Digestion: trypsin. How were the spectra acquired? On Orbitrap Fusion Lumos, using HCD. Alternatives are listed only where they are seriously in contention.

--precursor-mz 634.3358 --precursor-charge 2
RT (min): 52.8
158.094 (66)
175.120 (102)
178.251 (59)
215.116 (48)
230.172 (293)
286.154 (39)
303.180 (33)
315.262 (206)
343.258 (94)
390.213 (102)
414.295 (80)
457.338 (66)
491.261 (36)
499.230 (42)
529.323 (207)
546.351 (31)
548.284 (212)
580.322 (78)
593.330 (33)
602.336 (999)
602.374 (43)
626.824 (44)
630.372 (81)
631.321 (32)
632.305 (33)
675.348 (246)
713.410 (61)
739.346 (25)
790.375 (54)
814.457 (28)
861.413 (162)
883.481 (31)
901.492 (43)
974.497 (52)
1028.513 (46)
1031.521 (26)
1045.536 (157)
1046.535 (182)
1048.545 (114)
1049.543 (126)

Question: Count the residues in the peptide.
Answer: Residues: 10.

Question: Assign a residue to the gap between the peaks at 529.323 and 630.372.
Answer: The gap amounts to 101.049; the matching residue is threonine (T) at residue mass 101.048.

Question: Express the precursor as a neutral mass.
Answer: Computed: 1266.657 Da. Method: (m/z − 1.00728) × 2.

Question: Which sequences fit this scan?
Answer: (tmt)-IADTM(ox)TSAGR [secure]

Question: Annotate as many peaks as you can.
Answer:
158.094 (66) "y1-NH3+"
175.120 (102) "y1+"
178.251 (59) "unassigned"
215.116 (48) "y2-NH3+"
230.172 (293) "whole tag"
286.154 (39) "y3-NH3+"
303.180 (33) "y3+"
315.262 (206) "a1+"
343.258 (94) "b1+"
390.213 (102) "y4+"
414.295 (80) "b2+"
457.338 (66) "unassigned"
491.261 (36) "y5+"
499.230 (42) "unassigned"
529.323 (207) "b3+"
546.351 (31) "unassigned"
548.284 (212) "unassigned"
580.322 (78) "unassigned"
593.330 (33) "unassigned"
602.336 (999) "parent-CH4SO++"
602.374 (43) "a4+"
626.824 (44) "unassigned"
630.372 (81) "b4+"
631.321 (32) "unassigned"
632.305 (33) "unassigned"
675.348 (246) "y7-CH4SO+"
713.410 (61) "b5-CH4SO+"
739.346 (25) "y7+"
790.375 (54) "y8-CH4SO+"
814.457 (28) "b6-CH4SO+"
861.413 (162) "y9-CH4SO+"
883.481 (31) "unassigned"
901.492 (43) "b7-CH4SO+"
974.497 (52) "unassigned"
1028.513 (46) "unassigned"
1031.521 (26) "unassigned"
1045.536 (157) "unassigned"
1046.535 (182) "unassigned"
1048.545 (114) "unassigned"
1049.543 (126) "unassigned"

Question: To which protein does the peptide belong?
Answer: ATPase (Dhaf_4450, B8FVQ3), residues 231 to 240.

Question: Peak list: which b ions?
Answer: b1, b2, b3 and b4.

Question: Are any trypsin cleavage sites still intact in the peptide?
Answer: No missed sites.